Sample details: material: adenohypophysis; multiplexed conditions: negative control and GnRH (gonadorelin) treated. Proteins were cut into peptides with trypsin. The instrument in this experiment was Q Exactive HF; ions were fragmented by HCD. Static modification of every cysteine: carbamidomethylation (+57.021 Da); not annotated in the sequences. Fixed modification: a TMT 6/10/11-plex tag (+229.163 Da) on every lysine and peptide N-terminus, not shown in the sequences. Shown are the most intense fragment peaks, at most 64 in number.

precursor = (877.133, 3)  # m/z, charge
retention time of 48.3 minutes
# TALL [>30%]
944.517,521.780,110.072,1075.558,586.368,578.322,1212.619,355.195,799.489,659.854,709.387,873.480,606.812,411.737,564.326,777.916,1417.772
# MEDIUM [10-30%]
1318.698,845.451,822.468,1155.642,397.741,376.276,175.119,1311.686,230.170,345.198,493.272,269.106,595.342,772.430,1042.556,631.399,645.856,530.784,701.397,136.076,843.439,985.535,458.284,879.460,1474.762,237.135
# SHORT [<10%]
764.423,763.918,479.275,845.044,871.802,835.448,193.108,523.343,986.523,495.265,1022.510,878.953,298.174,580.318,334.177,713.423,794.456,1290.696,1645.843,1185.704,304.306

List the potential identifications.
DIHNIYGLYVHMATADGLIQR (confident)

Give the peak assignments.
110.072 → H immonium
136.076 → Y immonium
175.119 → y1
230.170 → intact tag
237.135 → internal VH
269.106 → internal HM
298.174 → b3 2+
334.177 → internal IYG
345.198 → b1
355.195 → b4 2+
411.737 → b5 2+
458.284 → b2
493.272 → b6 2+
521.780 → b7 2+
578.322 → b8 2+
586.368 → y5
595.342 → b3
606.812 → y11 2+
659.854 → b9 2+
701.397 → y6
709.387 → b4
772.430 → y7
777.916 → b11 2+
822.468 → b5
843.439 → b12 2+
873.480 → y8
878.953 → b13 2+
879.460 → b13 2+ M+1
944.517 → y9
985.535 → b6
1022.510 → b16 2+
1042.556 → b7
1075.558 → y10
1155.642 → b8
1212.619 → y11
1311.686 → y12
1318.698 → b9
1417.772 → b10
1474.762 → y13

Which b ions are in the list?
b1, b2, b3, b4, b5, b6, b7, b8, b9, b10, b11, b12, b13 and b16.

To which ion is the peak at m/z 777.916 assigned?
The peak at m/z 777.916 is assigned to b11 2+, which represents the first 11 residues (DIHNIYGLYVH), charge 2+.

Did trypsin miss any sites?
There are none.

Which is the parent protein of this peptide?
Glucosidase II alpha subunit (Ganab, D3ZAN3), residues 592 to 612 (shared; other genes: 1).